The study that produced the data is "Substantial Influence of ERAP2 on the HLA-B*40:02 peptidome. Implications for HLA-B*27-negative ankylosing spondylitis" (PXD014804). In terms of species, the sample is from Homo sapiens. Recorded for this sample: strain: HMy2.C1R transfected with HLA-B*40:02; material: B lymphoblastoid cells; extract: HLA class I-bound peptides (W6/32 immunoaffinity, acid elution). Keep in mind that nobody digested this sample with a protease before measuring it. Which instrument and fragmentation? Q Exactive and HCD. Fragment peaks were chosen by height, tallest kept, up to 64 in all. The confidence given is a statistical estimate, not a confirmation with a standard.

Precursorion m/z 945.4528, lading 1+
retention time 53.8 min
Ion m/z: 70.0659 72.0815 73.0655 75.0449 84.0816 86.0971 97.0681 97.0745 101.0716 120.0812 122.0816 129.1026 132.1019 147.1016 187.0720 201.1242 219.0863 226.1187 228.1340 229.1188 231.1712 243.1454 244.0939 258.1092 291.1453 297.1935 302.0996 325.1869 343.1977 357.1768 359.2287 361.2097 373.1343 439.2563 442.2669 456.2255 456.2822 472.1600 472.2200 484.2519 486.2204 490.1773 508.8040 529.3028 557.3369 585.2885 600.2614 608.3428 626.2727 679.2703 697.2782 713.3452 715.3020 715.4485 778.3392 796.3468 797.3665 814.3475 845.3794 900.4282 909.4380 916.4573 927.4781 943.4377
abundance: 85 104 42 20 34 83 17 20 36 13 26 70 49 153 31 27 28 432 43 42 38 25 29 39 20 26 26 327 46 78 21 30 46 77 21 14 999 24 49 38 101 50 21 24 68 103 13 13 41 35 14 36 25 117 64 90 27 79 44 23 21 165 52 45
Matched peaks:
132.1019	y1
231.1712	y2
359.2287	y3
456.2822	y4
557.3369	y5
187.0720	b2
302.0996	b3
490.1773	b5
715.3020	b7
814.3475	b8
439.2563	y4-NH3
472.1600	b5-H2O
697.2782	b7-H2O
796.3468	b8-H2O
226.1187	int(PQ)
228.1340	int(QV)
325.1869	int(PQV)
70.0659	Imm-P
72.0815	Imm-V
86.0971	Imm-L/I
101.0716	Imm-Q
Hits:
1) GEDSTPQVL: 99%
Mods: none | Elemental formula: C39H64N10O17 | Intensity explained: 59% | Backbone bonds with an ion: 7 of 8 | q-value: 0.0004